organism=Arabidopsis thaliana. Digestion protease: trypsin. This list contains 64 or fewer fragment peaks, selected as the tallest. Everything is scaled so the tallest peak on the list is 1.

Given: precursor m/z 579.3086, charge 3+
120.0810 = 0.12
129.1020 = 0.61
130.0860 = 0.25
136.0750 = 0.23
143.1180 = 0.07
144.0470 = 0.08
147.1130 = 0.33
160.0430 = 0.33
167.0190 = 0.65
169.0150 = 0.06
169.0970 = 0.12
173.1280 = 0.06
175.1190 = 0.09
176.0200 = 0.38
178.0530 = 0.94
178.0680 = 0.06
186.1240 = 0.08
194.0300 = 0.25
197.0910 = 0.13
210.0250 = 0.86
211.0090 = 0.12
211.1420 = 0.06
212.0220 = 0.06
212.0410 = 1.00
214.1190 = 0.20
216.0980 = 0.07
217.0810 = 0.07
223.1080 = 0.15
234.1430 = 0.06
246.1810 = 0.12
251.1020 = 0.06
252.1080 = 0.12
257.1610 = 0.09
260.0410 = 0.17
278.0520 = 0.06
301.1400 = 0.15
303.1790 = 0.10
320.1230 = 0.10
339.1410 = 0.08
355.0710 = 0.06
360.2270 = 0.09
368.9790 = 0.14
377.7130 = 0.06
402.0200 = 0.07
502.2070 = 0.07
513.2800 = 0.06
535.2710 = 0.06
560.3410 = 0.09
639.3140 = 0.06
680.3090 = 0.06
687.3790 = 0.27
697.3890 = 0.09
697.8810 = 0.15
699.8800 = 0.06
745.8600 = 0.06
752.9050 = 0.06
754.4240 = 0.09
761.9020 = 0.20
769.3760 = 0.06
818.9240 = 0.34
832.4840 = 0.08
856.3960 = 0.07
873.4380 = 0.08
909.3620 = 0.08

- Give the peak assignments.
  - 147.11: y1
- 246.18: y2
- 360.23: y3
- 560.34: y5
- 754.42: y7
- 377.71: y7++
- 761.90: y14++
- 818.92: y15++
- 214.12: b2
- 129.10: y1-H2O
- 130.09: y1-NH3
- 752.91: y14-H2O++
- 197.09: b2-NH3
- 186.12: a2

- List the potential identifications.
  VNELRPGTN[Deamidated]GHSLNVK (probable)

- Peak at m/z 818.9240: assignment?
  m/z 818.9240 represents y15++, namely the last 15 residues (NELRPGTNGHSLNVK), charge 2+.

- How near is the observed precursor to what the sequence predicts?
  Calculated m/z: 579.3077; error: +1.5 ppm.

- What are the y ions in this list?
  y1, y2, y3, y5, y7, y14 and y15.

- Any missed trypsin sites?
  The peptide contains none.